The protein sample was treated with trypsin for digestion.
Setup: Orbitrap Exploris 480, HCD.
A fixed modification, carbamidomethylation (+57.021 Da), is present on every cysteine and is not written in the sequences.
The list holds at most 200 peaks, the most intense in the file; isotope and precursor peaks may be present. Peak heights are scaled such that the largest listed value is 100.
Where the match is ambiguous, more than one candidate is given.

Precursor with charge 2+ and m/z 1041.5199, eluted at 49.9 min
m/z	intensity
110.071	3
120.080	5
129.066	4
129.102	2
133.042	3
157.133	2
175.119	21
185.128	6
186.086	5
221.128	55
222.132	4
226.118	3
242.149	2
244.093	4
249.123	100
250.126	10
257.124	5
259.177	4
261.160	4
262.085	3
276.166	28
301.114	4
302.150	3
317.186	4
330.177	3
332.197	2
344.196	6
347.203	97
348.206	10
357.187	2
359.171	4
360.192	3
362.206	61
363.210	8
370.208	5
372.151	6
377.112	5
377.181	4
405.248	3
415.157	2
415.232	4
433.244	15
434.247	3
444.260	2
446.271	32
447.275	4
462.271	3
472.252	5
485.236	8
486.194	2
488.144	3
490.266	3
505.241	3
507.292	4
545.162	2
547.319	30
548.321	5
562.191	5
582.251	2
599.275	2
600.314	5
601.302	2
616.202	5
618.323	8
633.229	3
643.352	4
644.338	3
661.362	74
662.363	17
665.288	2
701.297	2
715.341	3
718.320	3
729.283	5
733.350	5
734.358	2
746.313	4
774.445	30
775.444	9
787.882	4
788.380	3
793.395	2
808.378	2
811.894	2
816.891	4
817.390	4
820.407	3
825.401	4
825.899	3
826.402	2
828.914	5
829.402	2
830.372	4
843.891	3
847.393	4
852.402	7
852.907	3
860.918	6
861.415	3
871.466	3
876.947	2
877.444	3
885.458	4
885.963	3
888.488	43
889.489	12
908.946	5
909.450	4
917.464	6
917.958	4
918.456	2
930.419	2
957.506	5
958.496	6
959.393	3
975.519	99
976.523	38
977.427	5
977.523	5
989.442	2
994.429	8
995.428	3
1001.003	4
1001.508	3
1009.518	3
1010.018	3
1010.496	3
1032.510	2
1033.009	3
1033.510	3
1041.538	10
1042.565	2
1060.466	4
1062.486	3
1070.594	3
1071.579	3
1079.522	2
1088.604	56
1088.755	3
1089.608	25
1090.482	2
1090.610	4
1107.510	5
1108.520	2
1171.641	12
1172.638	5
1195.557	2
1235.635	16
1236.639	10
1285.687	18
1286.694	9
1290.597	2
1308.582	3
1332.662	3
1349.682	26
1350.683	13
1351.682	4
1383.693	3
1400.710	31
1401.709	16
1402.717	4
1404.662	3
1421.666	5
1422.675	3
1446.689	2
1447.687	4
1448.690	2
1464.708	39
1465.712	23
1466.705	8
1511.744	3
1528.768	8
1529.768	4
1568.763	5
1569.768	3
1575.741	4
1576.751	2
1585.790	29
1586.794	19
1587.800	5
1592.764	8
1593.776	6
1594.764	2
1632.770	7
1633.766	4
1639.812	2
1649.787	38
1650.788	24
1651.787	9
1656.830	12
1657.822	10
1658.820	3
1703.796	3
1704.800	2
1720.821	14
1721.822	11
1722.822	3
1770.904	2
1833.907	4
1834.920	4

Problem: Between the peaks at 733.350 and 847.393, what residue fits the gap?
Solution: A residue mass of 114.043, that of asparagine (N), matches the observed gap of 114.043.

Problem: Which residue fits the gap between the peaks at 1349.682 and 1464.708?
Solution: Here the gap is 115.026, a match for aspartate (D) with its residue mass of 115.027.

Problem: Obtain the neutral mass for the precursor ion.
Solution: 2081.025 Da, calculated as (m/z − 1.00728) × 2.

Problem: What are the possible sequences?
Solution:
  TFLAGQDNM[+15.9949]LSNINTVATR (99%)

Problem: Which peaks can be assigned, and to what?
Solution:
175.119  y1
276.166  y2
347.203  y3
446.271  y4
547.319  y5
661.362  y6
774.445  y7
888.488  y8
975.519  y9
1088.604  y10
1235.635  y11
1349.682  y12
1464.708  y13
1592.764  y14
1649.787  y15
825.401  y15 2+
1720.821  y16
860.918  y16 2+
1833.907  y17
917.464  y17 2+
249.123  b2
362.206  b3
433.244  b4
490.266  b5
618.323  b6
733.350  b7
847.393  b8
994.429  b9
1107.510  b10
1308.582  b12
1421.666  b13
330.177  y3-NH3
643.352  y6-H2O
644.338  y6-NH3
871.466  y8-NH3
957.506  y9-H2O
958.496  y9-NH3
1070.594  y10-H2O
1071.579  y10-NH3
1171.641  y11-CH4SO
1285.687  y12-CH4SO
1332.662  y12-NH3
1400.710  y13-CH4SO
1446.689  y13-H2O
1447.687  y13-NH3
1528.768  y14-CH4SO
1575.741  y14-NH3
787.882  y14-H2O 2+
1585.790  y15-CH4SO
1632.770  y15-NH3
793.395  y15-CH4SO 2+
816.891  y15-NH3 2+
1656.830  y16-CH4SO
1703.796  y16-NH3
828.914  y16-CH4SO 2+
852.402  y16-NH3 2+
885.458  y17-CH4SO 2+
908.946  y17-NH3 2+
344.196  b3-H2O
415.232  b4-H2O
472.252  b5-H2O
600.314  b6-H2O
601.302  b6-NH3
715.341  b7-H2O
830.372  b8-NH3
1090.482  b10-NH3
221.128  a2
405.248  a4
462.271  a5
1079.522  a10
1009.518  parent-CH4SO 2+
1032.510  parent-H2O 2+
129.066  int AG
157.133  int LA-CO
185.128  int LA
186.086  int GQ
242.149  int LAG
244.093  int QD
257.124  int AGQ
261.160  int FL
262.085  int NM[+15.9949]
301.114  int GQD
332.197  int FLA
370.208  int LAGQ
372.151  int AGQD
377.112  int DNM[+15.9949]
415.157  int GQDN
120.080  immonium F
222.132  a2 13C
250.126  b2 13C
348.206  y3 13C
363.210  b3 13C
434.247  b4 13C
447.275  y4 13C
548.321  y5 13C
662.363  y6 13C
734.358  b7 13C
775.444  y7 13C
788.380  y14-H2O 2+ 13C
817.390  y15-NH3 2+ 13C
825.899  y15 2+ 13C
826.402  y15 2+ 13C2
852.907  y16-NH3 2+ 13C
861.415  y16 2+ 13C
885.963  y17-CH4SO 2+ 13C
889.489  y8 13C
909.450  y17-NH3 2+ 13C
917.958  y17 2+ 13C
918.456  y17 2+ 13C2
976.523  y9 13C
977.523  y9 13C2
995.428  b9 13C
1010.018  parent-CH4SO 2+ 13C
1033.009  parent-H2O 2+ 13C
1033.510  parent-H2O 2+ 13C2
1089.608  y10 13C
1090.610  y10 13C2
1108.520  b10 13C
1172.638  y11-CH4SO 13C
1236.639  y11 13C
1286.694  y12-CH4SO 13C
1350.683  y12 13C
1351.682  y12 13C2
1401.709  y13-CH4SO 13C
1402.717  y13-CH4SO 13C2
1422.675  b13 13C
1448.690  y13-NH3 13C
1465.712  y13 13C
1466.705  y13 13C2
1529.768  y14-CH4SO 13C
1576.751  y14-NH3 13C
1586.794  y15-CH4SO 13C
1587.800  y15-CH4SO 13C2
1593.776  y14 13C
1633.766  y15-NH3 13C
1650.788  y15 13C
1651.787  y15 13C2
1657.822  y16-CH4SO 13C
1658.820  y16-CH4SO 13C2
1704.800  y16-NH3 13C
1721.822  y16 13C
1722.822  y16 13C2
1834.920  y17 13C